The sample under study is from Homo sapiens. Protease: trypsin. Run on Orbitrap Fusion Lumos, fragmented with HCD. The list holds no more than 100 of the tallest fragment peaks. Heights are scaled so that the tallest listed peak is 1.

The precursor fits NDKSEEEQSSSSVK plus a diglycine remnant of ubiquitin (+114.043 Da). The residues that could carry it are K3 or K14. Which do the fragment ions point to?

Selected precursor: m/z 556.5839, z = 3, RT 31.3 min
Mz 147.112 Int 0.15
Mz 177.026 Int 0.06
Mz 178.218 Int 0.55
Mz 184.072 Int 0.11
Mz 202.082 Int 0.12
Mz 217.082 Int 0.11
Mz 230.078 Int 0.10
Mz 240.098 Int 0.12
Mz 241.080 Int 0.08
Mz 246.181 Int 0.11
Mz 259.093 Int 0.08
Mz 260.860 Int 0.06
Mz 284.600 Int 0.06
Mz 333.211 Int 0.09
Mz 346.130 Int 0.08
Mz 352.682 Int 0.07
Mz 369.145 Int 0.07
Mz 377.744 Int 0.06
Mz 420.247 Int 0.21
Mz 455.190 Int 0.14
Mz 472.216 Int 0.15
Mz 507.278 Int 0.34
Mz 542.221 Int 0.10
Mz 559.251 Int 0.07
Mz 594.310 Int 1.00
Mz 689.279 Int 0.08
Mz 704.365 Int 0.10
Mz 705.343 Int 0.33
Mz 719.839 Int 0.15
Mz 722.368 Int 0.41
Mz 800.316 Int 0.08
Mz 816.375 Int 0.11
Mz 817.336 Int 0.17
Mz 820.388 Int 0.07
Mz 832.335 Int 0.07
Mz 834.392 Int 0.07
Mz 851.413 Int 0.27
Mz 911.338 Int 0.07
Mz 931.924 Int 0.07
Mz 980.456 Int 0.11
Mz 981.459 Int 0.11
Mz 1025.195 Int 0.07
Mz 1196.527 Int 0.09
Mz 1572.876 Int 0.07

K3 carries the modification: NDK[+114.0429]SEEEQSSSSVK. Judged by y5 at 507.278, y6 at 594.310 and y7 at 722.368, the fit is to K3 and not to K14.

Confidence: confident
Annotation:
147.112 → y1
202.082 → a2
217.082 → int SE
230.078 → b2
241.080 → int EE-H2O
246.181 → y2
259.093 → int EE
333.211 → y3
352.682 → y7-H2O++
420.247 → y4
455.190 → b3-NH3
472.216 → b3
507.278 → y5
542.221 → b4-NH3
559.251 → b4
594.310 → y6
704.365 → y7-H2O
705.343 → y7-NH3
719.839 → y12++
722.368 → y7
800.316 → b6-NH3
817.336 → b6
834.392 → y8-NH3
851.413 → y8
980.456 → y9
981.459 → y9 13C
1196.527 → y11